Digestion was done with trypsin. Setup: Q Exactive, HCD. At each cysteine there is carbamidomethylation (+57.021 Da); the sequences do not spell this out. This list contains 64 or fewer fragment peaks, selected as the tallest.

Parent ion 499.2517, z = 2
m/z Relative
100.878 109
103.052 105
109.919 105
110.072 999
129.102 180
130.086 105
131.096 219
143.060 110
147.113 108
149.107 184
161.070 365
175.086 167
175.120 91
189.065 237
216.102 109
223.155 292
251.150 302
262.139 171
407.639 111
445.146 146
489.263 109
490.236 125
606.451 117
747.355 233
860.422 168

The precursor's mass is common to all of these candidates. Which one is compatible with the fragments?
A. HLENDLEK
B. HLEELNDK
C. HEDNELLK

Candidate B.

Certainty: 0.99
Peaks accounted for:
147.113	y1
262.139	y2
489.263	y4
747.355	y6
860.422	y7
251.150	b2
129.102	y1-H2O
130.086	y1-NH3
223.155	a2
490.236	precursor-H2O 2+
110.072	immonium H